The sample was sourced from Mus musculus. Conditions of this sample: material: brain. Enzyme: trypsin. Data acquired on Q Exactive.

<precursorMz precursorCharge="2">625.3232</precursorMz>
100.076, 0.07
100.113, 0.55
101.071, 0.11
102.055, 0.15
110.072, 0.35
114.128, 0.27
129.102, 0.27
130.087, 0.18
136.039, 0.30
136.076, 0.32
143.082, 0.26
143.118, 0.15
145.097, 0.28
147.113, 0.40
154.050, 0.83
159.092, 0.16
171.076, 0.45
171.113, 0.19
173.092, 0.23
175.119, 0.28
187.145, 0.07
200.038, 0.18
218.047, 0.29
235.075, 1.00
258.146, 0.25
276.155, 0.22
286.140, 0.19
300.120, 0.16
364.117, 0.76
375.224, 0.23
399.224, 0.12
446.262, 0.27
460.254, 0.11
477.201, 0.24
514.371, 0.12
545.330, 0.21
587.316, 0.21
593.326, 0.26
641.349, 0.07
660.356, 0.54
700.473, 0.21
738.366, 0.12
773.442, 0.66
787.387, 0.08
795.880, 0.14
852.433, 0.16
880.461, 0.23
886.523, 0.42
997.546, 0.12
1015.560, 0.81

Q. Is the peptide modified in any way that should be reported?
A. Yes, it carries oxidation on M2.

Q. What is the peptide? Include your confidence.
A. SM(ox)ELIDVAVEK [0.99]

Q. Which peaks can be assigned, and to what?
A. 102.055 imm(E), 129.102 y1-18, 130.087 y1-17, 143.118 VA-28 internal, 147.113 y1, 171.076 b2-64, 171.113 VA internal, 235.075 b2, 258.146 y2-18, 276.155 y2, 286.140 DVA internal, 300.120 b3-64, 364.117 b3, 375.224 y3, 399.224 IDVA internal, 446.262 y4, 477.201 b4, 545.330 y5, 593.326 prec-64(2+), 660.356 y6, 773.442 y7, 886.523 y8, 1015.560 y9